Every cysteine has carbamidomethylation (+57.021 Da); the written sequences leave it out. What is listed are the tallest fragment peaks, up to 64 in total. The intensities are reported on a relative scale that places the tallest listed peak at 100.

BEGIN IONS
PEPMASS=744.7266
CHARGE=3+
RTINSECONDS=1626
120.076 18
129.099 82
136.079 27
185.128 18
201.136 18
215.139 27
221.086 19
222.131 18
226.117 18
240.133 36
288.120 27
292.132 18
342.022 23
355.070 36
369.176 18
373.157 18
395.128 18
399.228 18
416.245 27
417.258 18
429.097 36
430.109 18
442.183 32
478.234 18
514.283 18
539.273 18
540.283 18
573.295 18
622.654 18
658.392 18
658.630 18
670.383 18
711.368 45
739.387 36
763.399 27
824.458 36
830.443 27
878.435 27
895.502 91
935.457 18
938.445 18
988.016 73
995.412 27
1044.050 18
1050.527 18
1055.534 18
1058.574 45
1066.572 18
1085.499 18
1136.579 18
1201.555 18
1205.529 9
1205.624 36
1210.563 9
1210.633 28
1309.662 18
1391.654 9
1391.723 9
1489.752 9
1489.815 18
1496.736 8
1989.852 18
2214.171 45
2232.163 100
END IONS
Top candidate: EKSDLAVNGLFYAIGHTPATK
Match probability: 0.90
Mass error: -0.3 ppm
Explained intensity: 35%
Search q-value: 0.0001
Precursor neutral mass: 2231.158 Da
Peaks accounted for: 2232.16 (p) | 895.50 (y9) | 988.02 (y19(2+)) | 1058.57 (y10) | 711.37 (y7) | 240.13 (b2-H2O) | 824.46 (y8) | 1205.62 (y11) | 416.25 (y4) | 830.44 (y16(2+)) | 399.23 (y4-NH3) | 514.28 (b10(2+)) | 573.30 (b5) | 1489.75 (y14)

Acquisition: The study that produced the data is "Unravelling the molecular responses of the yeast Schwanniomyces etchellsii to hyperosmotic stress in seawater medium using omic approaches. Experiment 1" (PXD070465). The sample: organism: Schwanniomyces etchellsii; strain: CECT 11406; material: yeast cells. Digestion protease: trypsin. Mass spectrometer used: TripleTOF 6600+.